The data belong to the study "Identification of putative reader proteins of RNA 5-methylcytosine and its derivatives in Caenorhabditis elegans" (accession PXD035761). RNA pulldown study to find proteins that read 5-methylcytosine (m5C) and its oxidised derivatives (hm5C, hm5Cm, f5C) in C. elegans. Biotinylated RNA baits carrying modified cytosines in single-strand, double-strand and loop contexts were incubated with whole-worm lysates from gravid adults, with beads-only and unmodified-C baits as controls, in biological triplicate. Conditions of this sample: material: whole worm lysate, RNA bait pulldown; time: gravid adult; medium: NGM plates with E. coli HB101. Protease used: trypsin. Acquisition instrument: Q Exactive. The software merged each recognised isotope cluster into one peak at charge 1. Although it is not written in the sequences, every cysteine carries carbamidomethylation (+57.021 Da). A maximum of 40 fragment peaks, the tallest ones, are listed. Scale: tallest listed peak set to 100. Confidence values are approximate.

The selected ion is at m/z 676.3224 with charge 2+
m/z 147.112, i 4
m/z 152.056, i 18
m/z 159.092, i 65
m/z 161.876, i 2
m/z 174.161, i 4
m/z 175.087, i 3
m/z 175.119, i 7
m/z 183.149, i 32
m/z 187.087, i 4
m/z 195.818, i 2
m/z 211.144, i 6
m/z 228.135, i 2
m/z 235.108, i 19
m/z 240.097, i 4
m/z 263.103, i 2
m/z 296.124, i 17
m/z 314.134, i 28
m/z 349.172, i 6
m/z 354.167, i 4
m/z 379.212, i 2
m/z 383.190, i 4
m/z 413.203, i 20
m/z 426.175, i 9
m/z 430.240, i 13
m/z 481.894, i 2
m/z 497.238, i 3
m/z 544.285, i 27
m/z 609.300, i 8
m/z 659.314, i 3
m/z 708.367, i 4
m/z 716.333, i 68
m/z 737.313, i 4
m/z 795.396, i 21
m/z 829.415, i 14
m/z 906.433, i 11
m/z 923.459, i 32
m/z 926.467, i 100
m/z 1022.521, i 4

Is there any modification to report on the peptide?
Yes, cyclisation to pyroglutamate on the N-terminus.

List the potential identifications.
(pyro)-QQWPIGDNPSAR (confidence 0.99)

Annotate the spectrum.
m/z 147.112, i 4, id ?
m/z 152.056, i 18, id ?
m/z 159.092, i 65, id immonium W
m/z 161.876, i 2, id ?
m/z 174.161, i 4, id ?
m/z 175.087, i 3, id ?
m/z 175.119, i 7, id y1+
m/z 183.149, i 32, id internal-PI-CO
m/z 187.087, i 4, id ?
m/z 195.818, i 2, id ?
m/z 211.144, i 6, id internal-PI
m/z 228.135, i 2, id ?
m/z 235.108, i 19, id ?
m/z 240.097, i 4, id b2+
m/z 263.103, i 2, id ?
m/z 296.124, i 17, id ?
m/z 314.134, i 28, id ?
m/z 349.172, i 6, id ?
m/z 354.167, i 4, id ?
m/z 379.212, i 2, id ?
m/z 383.190, i 4, id internal-PIGD
m/z 413.203, i 20, id ?
m/z 426.175, i 9, id b3+
m/z 430.240, i 13, id y4+
m/z 481.894, i 2, id ?
m/z 497.238, i 3, id internal-PIGDN
m/z 544.285, i 27, id y5+
m/z 609.300, i 8, id ?
m/z 659.314, i 3, id y6+
m/z 708.367, i 4, id ?
m/z 716.333, i 68, id y7+
m/z 737.313, i 4, id ?
m/z 795.396, i 21, id ?
m/z 829.415, i 14, id y8+
m/z 906.433, i 11, id ?
m/z 923.459, i 32, id ?
m/z 926.467, i 100, id y9+
m/z 1022.521, i 4, id ?

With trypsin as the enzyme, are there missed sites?
No missed cleavages.